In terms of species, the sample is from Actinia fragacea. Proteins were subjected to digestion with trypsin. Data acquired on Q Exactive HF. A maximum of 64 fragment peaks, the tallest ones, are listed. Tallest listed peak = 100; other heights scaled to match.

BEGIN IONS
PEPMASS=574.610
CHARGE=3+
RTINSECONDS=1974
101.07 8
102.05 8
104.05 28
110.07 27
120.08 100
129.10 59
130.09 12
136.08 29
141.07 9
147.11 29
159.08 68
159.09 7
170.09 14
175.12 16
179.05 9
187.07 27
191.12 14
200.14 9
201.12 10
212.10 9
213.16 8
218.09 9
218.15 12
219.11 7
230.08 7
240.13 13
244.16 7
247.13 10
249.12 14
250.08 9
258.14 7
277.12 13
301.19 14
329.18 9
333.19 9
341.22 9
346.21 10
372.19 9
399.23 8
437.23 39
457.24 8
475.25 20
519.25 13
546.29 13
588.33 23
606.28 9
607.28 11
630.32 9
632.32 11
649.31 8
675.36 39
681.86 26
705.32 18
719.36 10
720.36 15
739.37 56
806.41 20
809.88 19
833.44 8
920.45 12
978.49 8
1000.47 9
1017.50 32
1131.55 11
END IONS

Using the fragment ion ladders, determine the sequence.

The precursor ion (m/z 574.610, charge 3+) has a neutral mass of 1720.808 Da.

y-ion ladder, read starting at the C-terminus, from H2O plus a proton (19.018):
y1 147.11: +128.09 = K
y2 218.15: +71.04 = A
y3 346.21: +128.06 = Q
y4 475.25: +129.04 = E
y5 588.33: +113.08 = L/I
y6 675.36: +87.03 = S
y7 806.41: +131.05 = M
y8 920.45: +114.04 = N
y9 1017.50: +97.05 = P
y10 1131.55: +114.05 = N
From the last y ion to the intact peptide (MH+): 590.27 = a stretch that the mass alone does not identify

Series: b; read from: N-terminus; start: a proton (1.007):
b? 187.07: +186.06 = a gap (could be W, or A + D, or E + G, in either order)
b? 705.32: +518.25 = a stretch that the mass alone does not identify

The complement of y 1131.55 lies 404.20 from b 187.07: a stretch that the mass alone does not identify

These singly charged ions give only part of the sequence: [186.06 Da][404.20 Da]NPNMSLEQAK. I and L are not distinguished.

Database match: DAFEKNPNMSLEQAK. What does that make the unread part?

186.06 = DA (calculated 186.064)
404.20 = FEK (calculated 404.206)
Total: 1720.809 Da calculated, 1720.808 Da from the precursor.

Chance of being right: 0.99
Peak identities:
imm. Q: 101.07
imm. E: 102.05
imm. M: 104.05
imm. F: 120.08
y1-H2O: 129.10
y1-NH3: 130.09
y1: 147.11
a2: 159.08
b2: 187.07
internal AF-CO: 191.12
y2-H2O: 200.14
y2-NH3: 201.12
internal NP: 212.10
y2: 218.15
internal AF: 219.11
internal EK-H2O: 240.13
internal FE-CO: 249.12
internal EK: 258.14
internal FE: 277.12
y3-NH3: 329.18
y3: 346.21
internal EKN: 372.19
y4-H2O: 457.24
y4: 475.25
internal FEKN: 519.25
y5: 588.33
y11 2+: 630.32
y6: 675.36
b6: 705.32
y7: 806.41
y8: 920.45
y9-NH3: 1000.47
y9: 1017.50
y10: 1131.55